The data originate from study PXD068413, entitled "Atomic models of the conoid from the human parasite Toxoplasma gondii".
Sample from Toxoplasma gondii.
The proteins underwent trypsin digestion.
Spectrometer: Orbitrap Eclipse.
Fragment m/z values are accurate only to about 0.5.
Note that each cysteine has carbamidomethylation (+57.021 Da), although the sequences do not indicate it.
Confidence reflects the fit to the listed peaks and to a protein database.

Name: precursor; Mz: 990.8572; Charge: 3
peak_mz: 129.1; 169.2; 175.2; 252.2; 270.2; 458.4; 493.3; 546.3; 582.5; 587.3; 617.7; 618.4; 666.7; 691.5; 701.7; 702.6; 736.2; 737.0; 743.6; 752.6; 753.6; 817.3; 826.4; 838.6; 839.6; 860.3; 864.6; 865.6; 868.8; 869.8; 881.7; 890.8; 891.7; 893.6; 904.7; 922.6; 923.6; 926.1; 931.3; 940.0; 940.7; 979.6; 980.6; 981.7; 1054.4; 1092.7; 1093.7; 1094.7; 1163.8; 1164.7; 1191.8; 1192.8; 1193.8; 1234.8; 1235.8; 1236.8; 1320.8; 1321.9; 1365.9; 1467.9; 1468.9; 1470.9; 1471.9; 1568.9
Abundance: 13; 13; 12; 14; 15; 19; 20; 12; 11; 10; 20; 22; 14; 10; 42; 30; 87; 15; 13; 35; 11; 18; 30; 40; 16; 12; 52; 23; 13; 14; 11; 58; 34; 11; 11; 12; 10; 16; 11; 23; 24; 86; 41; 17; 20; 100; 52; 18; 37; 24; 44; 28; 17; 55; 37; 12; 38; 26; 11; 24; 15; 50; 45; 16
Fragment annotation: y1 +R at 175.2, y4 +GIL at 458.4, y5 +E at 587.3, y6 +N at 701.7, y7 +Y at 864.6, y8 +D at 979.6, y9 +L at 1092.7, y10 +V at 1191.8, y11 +E at 1320.8, y12 +F at 1467.9, y13 +T at 1568.9, y16++ +APA at 904.7, b7 at 838.6, b10 +PLD at 1163.8, b10++ at 582.5, b11 +A at 1234.8, b12++ +P at 666.7, b14++ +AT at 752.6, b15++ +F at 826.4, b16++ +E at 890.8, b17++ +V at 940.0, b19++ +LD at 1054.4, y15-H2O++ at 860.3, b14-H2O++ at 743.6, b15-H2O++ at 817.3, b16-H2O++ at 881.7, b17-H2O++ at 931.3, b7 13C at 839.6, y7 13C at 865.6, y8 13C at 980.6, y9 13C at 1093.7, b10 13C at 1164.7, b11 13C at 1235.8, y11 13C at 1321.9, y12 13C at 1468.9
Best hit: IKEVRPDPLDAPATFEVLDYNEGILR
How sure: 99%
Calculated mass: 2969.5498 Da
Backbone bonds with an ion: 15 of 25
Protein: Rhoptry neck protein RON3 (RON3, S8EX30)
Neutral mass: 2969.550 Da
Order taken from the database: I1-D7, P8-D10, G23-L25